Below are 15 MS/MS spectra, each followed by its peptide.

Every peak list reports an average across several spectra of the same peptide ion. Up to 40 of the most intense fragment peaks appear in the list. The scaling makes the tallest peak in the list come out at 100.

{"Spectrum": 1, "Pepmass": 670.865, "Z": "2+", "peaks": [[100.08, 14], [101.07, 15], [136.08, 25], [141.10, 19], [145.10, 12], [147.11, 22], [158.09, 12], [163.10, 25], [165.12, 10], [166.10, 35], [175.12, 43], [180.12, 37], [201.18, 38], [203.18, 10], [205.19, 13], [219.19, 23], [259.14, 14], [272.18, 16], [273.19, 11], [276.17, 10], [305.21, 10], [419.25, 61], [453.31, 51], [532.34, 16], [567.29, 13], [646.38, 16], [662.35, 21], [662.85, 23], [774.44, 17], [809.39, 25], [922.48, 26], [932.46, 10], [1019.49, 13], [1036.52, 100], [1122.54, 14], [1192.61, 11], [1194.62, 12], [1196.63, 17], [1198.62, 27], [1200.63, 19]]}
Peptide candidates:
  [iTRAQ8plex]-NLNQYQTR: near certain
Mods: an iTRAQ 8-plex tag on the N-terminus; Organism: Escherichia coli
Fragment matches:
| m/z | ion |
|---|---|
| 419.25 | b1 |
| 175.12 | y1 |
| 922.48 | y7 |
| 136.08 | Y immonium |
| 809.39 | y6 |
| 662.85 | precursor-NH3^2+ isotope |
| 662.35 | precursor-NH3^2+ |
| 774.44 | b4 |
| 646.38 | b3 |
| 532.34 | b2 |
| 101.07 | Q immonium |
| 259.14 | y2-NH3 |
| 567.29 | y4 |
| 158.09 | y1-NH3 |
| 305.21 | whole tag |
| 276.17 | y2 |

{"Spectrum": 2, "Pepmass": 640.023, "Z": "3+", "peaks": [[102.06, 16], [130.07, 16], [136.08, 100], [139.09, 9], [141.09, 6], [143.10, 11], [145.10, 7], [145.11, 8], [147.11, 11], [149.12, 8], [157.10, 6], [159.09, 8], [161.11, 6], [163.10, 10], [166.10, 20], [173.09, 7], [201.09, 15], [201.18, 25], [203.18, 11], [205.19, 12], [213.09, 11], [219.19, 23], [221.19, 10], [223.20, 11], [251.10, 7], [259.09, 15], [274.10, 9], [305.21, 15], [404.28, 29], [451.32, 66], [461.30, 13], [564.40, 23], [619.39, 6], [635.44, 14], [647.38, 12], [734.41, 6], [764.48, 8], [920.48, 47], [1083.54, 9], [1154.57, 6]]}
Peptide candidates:
  [iTRAQ8plex]-VGWSADYAEALK[iTRAQ8plex]: near certain
Mods: an iTRAQ 8-plex tag on the N-terminus and an iTRAQ 8-plex tag on K12; Organism: Escherichia coli
Fragment matches:
| m/z | ion |
|---|---|
| 136.08 | Y immonium |
| 451.32 | y1 |
| 920.48 | b6 |
| 404.28 | b1 |
| 564.40 | y2 |
| 102.06 | E immonium |
| 201.09 | internal-AE |
| 305.21 | whole tag |
| 635.44 | y3 |
| 461.30 | b2 |
| 647.38 | b3 |
| 1083.54 | b7 |
| 274.10 | internal-SAD |
| 159.09 | W immonium |
| 764.48 | y4 |
| 173.09 | internal-AE-CO |
| 734.41 | b4 |
| 619.39 | a3 |
| 1154.57 | b8 |

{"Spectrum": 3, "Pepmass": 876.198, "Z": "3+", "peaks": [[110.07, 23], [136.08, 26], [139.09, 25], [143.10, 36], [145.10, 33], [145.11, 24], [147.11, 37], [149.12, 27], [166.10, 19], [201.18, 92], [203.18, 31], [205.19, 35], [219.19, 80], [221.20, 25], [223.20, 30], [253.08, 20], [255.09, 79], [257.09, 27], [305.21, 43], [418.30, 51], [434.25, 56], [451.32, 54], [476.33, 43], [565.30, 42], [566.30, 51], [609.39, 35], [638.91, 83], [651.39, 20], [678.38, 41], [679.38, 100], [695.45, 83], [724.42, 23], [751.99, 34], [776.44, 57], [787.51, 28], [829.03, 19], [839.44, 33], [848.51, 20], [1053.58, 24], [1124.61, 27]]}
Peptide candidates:
  [iTRAQ8plex]-LTK[iTRAQ8plex]PVELIATLDDSAK[iTRAQ8plex]: near certain
Mods: an iTRAQ 8-plex tag on the N-terminus, an iTRAQ 8-plex tag on K3 and an iTRAQ 8-plex tag on K16; Organism: Escherichia coli
Fragment matches:
| m/z | ion |
|---|---|
| 695.45 | b7^2+ |
| 638.91 | b6^2+ |
| 451.32 | y1 |
| 418.30 | b1 |
| 476.33 | b3^2+ |
| 305.21 | whole tag |
| 609.39 | y3 |
| 751.99 | b8^2+ |
| 839.44 | y5 |
| 787.51 | b9^2+ |
| 1124.61 | y8 |
| 1053.58 | y7 |
| 724.42 | y4 |
| 829.03 | b10-H2O^2+ |

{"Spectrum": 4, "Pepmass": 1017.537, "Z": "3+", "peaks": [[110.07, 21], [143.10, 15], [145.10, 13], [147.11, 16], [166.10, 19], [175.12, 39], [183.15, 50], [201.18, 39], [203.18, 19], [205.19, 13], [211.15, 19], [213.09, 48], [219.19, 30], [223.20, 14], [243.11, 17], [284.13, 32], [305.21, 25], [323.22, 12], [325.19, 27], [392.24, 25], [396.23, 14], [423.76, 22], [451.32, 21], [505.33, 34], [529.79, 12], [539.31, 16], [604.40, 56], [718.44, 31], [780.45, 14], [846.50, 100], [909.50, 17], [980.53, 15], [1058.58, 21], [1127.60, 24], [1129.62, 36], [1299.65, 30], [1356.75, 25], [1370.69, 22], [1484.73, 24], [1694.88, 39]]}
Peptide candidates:
  [iTRAQ8plex]-SLVNQPDAVGAPINAGDFAEQINHIR: near certain
Mods: an iTRAQ 8-plex tag on the N-terminus; Organism: Escherichia coli
Fragment matches:
| m/z | ion |
|---|---|
| 846.50 | b5 |
| 604.40 | b3 |
| 183.15 | internal-PI-CO |
| 213.09 | internal-PD |
| 1694.88 | y15 |
| 175.12 | y1 |
| 1129.62 | b8 |
| 505.33 | b2 |
| 284.13 | internal-PDA |
| 718.44 | b4 |
| 1299.65 | y11 |
| 325.19 | internal-PIN |
| 1356.75 | b11 |
| 305.21 | whole tag |
| 392.24 | b1 |
| 1127.60 | y9 |
| 1484.73 | y13 |
| 1370.69 | y12 |
| 1058.58 | b7 |
| 110.07 | H immonium |
| 211.15 | internal-PI |
| 909.50 | y7 |
| 243.11 | internal-NQ |
| 539.31 | y4 |
| 980.53 | y8 |
| 396.23 | internal-APIN |
| 780.45 | y6 |

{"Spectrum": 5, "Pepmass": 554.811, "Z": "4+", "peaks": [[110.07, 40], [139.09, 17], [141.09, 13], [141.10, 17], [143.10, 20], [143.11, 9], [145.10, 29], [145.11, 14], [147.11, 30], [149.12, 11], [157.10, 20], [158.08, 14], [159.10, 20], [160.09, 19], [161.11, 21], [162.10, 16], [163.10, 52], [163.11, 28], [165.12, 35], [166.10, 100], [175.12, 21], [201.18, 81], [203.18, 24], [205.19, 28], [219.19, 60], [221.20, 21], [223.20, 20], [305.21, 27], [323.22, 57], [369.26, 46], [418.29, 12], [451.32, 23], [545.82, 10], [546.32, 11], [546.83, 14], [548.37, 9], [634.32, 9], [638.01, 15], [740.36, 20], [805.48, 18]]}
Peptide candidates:
  [iTRAQ8plex]-K[iTRAQ8plex]PN[Deamidated]AC[Carbamidomethyl]K[iTRAQ8plex]DEQGR: very likely
Mods: an iTRAQ 8-plex tag on the N-terminus, an iTRAQ 8-plex tag on K1, deamidation on N3, carbamidomethylation on C5 and an iTRAQ 8-plex tag on K6; Organism: Escherichia coli
Fragment matches:
| m/z | ion |
|---|---|
| 369.26 | b1^2+ |
| 305.21 | whole tag |
| 175.12 | y1 |
| 740.36 | y10^2+ |
| 634.32 | y8^2+ |

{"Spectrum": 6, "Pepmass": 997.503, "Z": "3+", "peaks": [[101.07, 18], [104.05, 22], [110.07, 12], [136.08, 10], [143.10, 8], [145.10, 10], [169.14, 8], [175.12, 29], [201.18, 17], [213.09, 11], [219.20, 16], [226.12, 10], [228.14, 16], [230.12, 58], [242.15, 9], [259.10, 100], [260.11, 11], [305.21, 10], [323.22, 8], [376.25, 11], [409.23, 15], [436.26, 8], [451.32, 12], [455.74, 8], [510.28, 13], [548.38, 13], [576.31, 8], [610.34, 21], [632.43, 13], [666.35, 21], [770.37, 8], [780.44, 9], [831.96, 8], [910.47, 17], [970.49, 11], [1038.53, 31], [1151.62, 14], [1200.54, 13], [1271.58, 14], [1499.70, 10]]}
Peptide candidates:
  [iTRAQ8plex]-MTEIMQLLNLDLADDSLMETPHR: near certain
Mods: an iTRAQ 8-plex tag on the N-terminus; Organism: Escherichia coli
Fragment matches:
| m/z | ion |
|---|---|
| 1038.53 | b6 |
| 175.12 | y1 |
| 104.05 | M immonium |
| 666.35 | b3 |
| 101.07 | Q immonium |
| 910.47 | b5 |
| 409.23 | y3 |
| 1151.62 | b7 |
| 1271.58 | y11 |
| 1200.54 | y10 |
| 510.28 | y4 |
| 110.07 | H immonium |
| 970.49 | y8 |
| 305.21 | whole tag |
| 1499.70 | y13 |
| 436.26 | b1 |
| 770.37 | y6 |

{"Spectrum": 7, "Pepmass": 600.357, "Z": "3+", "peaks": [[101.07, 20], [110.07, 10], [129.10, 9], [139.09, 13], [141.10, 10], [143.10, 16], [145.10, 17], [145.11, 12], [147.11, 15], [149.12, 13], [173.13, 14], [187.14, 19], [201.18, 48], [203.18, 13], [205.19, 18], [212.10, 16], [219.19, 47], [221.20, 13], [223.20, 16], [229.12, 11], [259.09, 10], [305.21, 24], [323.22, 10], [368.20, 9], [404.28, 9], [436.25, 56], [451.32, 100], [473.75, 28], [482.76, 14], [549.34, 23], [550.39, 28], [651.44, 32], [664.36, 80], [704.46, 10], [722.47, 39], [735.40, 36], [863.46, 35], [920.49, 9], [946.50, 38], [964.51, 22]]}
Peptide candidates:
  [iTRAQ8plex]-MLDAQTIATVK[iTRAQ8plex]: near certain
Mods: an iTRAQ 8-plex tag on the N-terminus and an iTRAQ 8-plex tag on K11; Organism: Escherichia coli
Fragment matches:
| m/z | ion |
|---|---|
| 451.32 | y1 |
| 664.36 | b3 |
| 436.25 | b1 |
| 722.47 | y4 |
| 946.50 | b6-H2O |
| 735.40 | b4 |
| 863.46 | b5 |
| 651.44 | y3 |
| 550.39 | y2 |
| 305.21 | whole tag |
| 549.34 | b2 |
| 964.51 | b6 |
| 101.07 | Q immonium |
| 229.12 | internal-LD |
| 704.46 | y4-H2O |

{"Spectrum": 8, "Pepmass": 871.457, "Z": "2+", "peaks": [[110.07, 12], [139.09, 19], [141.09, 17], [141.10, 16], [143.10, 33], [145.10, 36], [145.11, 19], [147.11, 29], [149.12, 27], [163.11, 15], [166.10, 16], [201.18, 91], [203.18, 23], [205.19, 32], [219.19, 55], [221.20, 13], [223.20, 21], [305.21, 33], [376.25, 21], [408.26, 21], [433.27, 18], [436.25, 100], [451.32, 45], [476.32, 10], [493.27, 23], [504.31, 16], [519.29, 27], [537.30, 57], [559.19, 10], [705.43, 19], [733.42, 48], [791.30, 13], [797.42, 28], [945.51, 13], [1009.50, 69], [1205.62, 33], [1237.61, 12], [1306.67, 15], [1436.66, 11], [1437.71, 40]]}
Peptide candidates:
  [iTRAQ8plex]-MTPVPDC[Carbamidomethyl]GEK[iTRAQ8plex]: near certain
Mods: an iTRAQ 8-plex tag on the N-terminus, carbamidomethylation on C7 and an iTRAQ 8-plex tag on K10; Organism: Escherichia coli
Fragment matches:
| m/z | ion |
|---|---|
| 436.25 | b1 |
| 1009.50 | y6 |
| 537.30 | b2 |
| 733.42 | b4 |
| 451.32 | y1 |
| 1205.62 | y8 |
| 305.21 | whole tag |
| 797.42 | y4 |
| 519.29 | b2-H2O |
| 408.26 | a1 |
| 705.43 | a4 |
| 1306.67 | y9 |
| 945.51 | b6 |
| 559.19 | internal-PDC[Carbamidomethyl]GE |

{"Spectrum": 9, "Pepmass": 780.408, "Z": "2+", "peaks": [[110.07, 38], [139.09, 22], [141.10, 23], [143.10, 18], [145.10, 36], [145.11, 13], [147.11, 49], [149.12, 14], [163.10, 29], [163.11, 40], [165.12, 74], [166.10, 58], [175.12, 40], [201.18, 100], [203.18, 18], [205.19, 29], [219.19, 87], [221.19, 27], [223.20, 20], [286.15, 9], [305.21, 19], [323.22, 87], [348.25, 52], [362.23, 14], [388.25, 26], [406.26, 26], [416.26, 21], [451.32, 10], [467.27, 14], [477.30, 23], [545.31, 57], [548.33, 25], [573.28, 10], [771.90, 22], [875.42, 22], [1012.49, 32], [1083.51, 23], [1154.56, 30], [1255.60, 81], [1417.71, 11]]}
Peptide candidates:
  [iTRAQ8plex]-TAAHTNDELQR: near certain
Mods: an iTRAQ 8-plex tag on the N-terminus; Organism: Escherichia coli
Fragment matches:
| m/z | ion |
|---|---|
| 545.31 | y4 |
| 175.12 | y1 |
| 110.07 | H immonium |
| 1012.49 | y8 |
| 1154.56 | y10 |
| 406.26 | b1 |
| 548.33 | b3 |
| 1083.51 | y9 |
| 477.30 | b2 |
| 875.42 | y7 |
| 771.90 | precursor-NH3^2+ |
| 416.26 | y3 |
| 305.21 | whole tag |
| 286.15 | y2-NH3 |

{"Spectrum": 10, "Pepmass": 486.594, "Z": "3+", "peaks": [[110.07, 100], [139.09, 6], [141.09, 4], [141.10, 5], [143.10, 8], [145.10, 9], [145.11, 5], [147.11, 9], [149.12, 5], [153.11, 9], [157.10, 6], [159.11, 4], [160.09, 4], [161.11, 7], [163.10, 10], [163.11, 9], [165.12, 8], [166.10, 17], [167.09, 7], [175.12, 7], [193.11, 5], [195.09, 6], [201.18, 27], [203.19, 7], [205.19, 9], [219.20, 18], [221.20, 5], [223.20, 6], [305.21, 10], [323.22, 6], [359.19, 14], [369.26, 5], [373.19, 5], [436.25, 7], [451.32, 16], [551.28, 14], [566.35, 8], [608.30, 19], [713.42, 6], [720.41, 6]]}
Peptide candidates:
  [iTRAQ8plex]-MDGHFDK[iTRAQ8plex]: near certain
Mods: an iTRAQ 8-plex tag on the N-terminus and an iTRAQ 8-plex tag on K7; Organism: Escherichia coli
Fragment matches:
| m/z | ion |
|---|---|
| 110.07 | H immonium |
| 608.30 | b3 |
| 451.32 | y1 |
| 551.28 | b2 |
| 305.21 | whole tag |
| 566.35 | y2 |
| 436.25 | b1 |
| 713.42 | y3 |
| 373.19 | b4^2+ |

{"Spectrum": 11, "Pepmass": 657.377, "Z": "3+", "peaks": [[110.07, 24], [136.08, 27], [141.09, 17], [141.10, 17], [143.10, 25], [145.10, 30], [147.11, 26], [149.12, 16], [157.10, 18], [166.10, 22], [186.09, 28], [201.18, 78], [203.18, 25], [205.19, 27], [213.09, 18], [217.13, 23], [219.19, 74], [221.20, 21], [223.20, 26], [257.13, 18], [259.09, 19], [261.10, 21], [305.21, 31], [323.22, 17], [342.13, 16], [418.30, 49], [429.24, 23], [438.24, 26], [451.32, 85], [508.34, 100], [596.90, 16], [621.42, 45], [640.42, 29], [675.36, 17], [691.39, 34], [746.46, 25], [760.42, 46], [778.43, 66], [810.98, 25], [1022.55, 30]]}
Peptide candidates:
  [iTRAQ8plex]-LTGDSPFAANALGK[iTRAQ8plex]: near certain
Mods: an iTRAQ 8-plex tag on the N-terminus and an iTRAQ 8-plex tag on K14; Organism: Escherichia coli
Fragment matches:
| m/z | ion |
|---|---|
| 508.34 | y2 |
| 451.32 | y1 |
| 778.43 | b5 |
| 418.30 | b1 |
| 760.42 | b5-H2O |
| 621.42 | y3 |
| 691.39 | b4 |
| 305.21 | whole tag |
| 1022.55 | b7 |
| 257.13 | internal-AAN |

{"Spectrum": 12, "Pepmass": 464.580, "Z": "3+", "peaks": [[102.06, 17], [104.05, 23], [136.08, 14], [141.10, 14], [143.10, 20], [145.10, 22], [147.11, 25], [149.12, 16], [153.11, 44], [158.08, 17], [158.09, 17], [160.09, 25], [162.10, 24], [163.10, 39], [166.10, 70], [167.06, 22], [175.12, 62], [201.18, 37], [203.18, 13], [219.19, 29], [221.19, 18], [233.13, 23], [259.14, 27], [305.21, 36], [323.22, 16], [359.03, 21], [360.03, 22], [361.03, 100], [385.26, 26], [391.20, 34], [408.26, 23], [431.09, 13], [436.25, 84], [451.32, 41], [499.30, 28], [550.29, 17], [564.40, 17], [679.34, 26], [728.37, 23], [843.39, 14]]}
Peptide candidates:
  [iTRAQ8plex]-MLDGGDNPLR: near certain
Mods: an iTRAQ 8-plex tag on the N-terminus; Organism: Escherichia coli
Fragment matches:
| m/z | ion |
|---|---|
| 436.25 | b1 |
| 175.12 | y1 |
| 305.21 | whole tag |
| 499.30 | y4 |
| 385.26 | y3 |
| 408.26 | a1 |
| 728.37 | y7 |
| 104.05 | M immonium |
| 158.09 | y1-NH3 |
| 843.39 | y8 |

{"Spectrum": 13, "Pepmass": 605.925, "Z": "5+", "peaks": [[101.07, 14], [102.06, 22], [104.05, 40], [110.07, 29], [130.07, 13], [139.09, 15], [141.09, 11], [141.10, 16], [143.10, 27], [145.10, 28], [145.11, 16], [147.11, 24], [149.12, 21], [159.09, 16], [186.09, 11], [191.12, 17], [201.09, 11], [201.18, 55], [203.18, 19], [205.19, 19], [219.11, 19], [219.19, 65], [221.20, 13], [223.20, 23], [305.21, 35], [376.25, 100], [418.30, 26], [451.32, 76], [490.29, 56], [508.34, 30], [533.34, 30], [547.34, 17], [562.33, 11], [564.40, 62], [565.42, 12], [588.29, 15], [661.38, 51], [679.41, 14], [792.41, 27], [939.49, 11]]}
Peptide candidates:
  [iTRAQ8plex]-LENMFANMTEGEVHEVNIVLK[iTRAQ8plex]: very likely
Mods: an iTRAQ 8-plex tag on the N-terminus and an iTRAQ 8-plex tag on K21; Organism: Escherichia coli
Fragment matches:
| m/z | ion |
|---|---|
| 451.32 | y1 |
| 564.40 | y2 |
| 661.38 | b3 |
| 104.05 | M immonium |
| 305.21 | whole tag |
| 110.07 | H immonium |
| 792.41 | b4 |
| 418.30 | b1 |
| 102.06 | E immonium |
| 547.34 | b2 |
| 565.42 | y2 isotope |
| 939.49 | b5 |

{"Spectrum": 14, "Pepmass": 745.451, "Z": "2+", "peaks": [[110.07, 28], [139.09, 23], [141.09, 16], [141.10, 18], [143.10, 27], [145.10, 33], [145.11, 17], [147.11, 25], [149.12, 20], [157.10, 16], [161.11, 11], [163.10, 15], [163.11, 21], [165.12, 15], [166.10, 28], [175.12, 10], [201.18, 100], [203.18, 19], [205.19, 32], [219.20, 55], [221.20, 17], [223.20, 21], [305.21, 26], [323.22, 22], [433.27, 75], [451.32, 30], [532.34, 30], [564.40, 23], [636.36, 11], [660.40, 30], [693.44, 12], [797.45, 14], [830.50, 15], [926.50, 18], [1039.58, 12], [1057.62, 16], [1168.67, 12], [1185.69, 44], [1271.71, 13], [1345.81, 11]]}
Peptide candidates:
  [iTRAQ8plex]-QVQHELK[iTRAQ8plex]: near certain
Mods: an iTRAQ 8-plex tag on the N-terminus and an iTRAQ 8-plex tag on K7; Organism: Escherichia coli
Fragment matches:
| m/z | ion |
|---|---|
| 433.27 | b1 |
| 451.32 | y1 |
| 660.40 | b3 |
| 532.34 | b2 |
| 110.07 | H immonium |
| 305.21 | whole tag |
| 564.40 | y2 |
| 926.50 | b5 |
| 1057.62 | y6 |
| 830.50 | y4 |
| 797.45 | b4 |
| 693.44 | y3 |
| 1039.58 | b6 |

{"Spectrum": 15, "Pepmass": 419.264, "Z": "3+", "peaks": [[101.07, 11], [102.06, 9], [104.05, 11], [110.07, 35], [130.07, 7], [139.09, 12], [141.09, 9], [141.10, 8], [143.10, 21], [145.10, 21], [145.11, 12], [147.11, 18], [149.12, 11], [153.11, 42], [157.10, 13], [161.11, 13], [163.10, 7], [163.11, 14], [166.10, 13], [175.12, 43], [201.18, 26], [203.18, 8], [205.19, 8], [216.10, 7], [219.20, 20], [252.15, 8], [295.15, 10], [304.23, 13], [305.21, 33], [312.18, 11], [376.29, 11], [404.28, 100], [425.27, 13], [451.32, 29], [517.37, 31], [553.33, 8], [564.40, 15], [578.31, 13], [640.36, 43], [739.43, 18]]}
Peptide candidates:
  [iTRAQ8plex]-VIVSQLHR: near certain
Mods: an iTRAQ 8-plex tag on the N-terminus; Organism: Escherichia coli
Fragment matches:
| m/z | ion |
|---|---|
| 404.28 | b1 |
| 175.12 | y1 |
| 640.36 | y5 |
| 110.07 | H immonium |
| 305.21 | whole tag |
| 517.37 | b2 |
| 739.43 | y6 |
| 425.27 | y3 |
| 101.07 | Q immonium |
| 376.29 | a1 |
| 312.18 | y2 |
| 295.15 | y2-NH3 |
| 553.33 | y4 |
| 216.10 | internal-SQ |

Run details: Sample organism: Escherichia coli. Spectra were acquired by HCD fragmentation.